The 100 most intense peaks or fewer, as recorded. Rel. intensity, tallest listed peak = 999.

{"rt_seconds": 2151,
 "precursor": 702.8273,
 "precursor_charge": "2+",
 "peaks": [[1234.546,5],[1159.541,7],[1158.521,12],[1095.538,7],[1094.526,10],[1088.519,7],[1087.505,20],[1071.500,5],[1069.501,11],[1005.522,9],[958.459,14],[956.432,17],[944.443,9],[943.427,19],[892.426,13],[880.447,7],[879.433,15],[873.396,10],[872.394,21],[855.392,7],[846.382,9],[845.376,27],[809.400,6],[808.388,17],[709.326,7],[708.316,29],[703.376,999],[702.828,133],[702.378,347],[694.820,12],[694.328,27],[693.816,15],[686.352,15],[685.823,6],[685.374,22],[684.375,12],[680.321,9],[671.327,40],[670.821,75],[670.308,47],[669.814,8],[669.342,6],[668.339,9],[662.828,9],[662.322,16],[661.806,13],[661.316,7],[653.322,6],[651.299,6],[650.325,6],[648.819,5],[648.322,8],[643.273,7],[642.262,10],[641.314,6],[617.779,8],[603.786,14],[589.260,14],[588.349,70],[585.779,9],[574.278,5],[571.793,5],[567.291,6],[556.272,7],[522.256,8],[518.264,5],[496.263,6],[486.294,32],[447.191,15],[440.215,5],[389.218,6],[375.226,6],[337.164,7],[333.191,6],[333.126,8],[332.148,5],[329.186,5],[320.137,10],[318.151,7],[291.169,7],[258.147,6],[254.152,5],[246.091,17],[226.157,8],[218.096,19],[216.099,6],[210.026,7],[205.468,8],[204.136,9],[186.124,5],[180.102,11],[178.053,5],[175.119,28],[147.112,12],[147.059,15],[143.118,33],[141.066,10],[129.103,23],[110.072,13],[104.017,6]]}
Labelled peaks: H immonium 110.072 | y1-H2O 129.103 | a1 143.118 | y1 147.112 | y2-H2O 186.124 | y2 204.136 | b2-CH4SO 254.152 | y3 291.169 | b2 318.151 | b3 447.191 | y6 522.256 | y12-CH4SO++ 585.779 | y12++ 617.779 | y7 651.299 | parent-H2O++ 693.816 | parent-NH3++ 694.328 | parent++ 702.828 | y8 708.316 | y9 845.376 | y9 isotope 846.382 | y10 958.459 | y11-H2O 1069.501 | y11 1087.505 | y12 1234.546
Potential peptides:
- [Carbamidomethyl]-LM[Oxidation]ELHGEGSSSGK (prob. 0.85)
Precursor error: +3.5 ppm | Share of listed intensity explained: 17% | Cleavages seen: 10 of 12 | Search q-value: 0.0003 | Protein match: Small ribosomal subunit protein eS1 (RPS3A, P61247) | Location: 228-240 | Measured neutral mass: 1403.640 Da

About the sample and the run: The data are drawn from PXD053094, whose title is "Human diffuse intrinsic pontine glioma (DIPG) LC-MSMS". Sample source (organism): Homo sapiens. The sample: material: anti-Flag immunoprecipitate from whole-cell lysate; extract: Flag affinity pull-down, SDS-PAGE gel bands. Digestion protease: trypsin. Fragmentation: HCD; instrument: Q Exactive HF.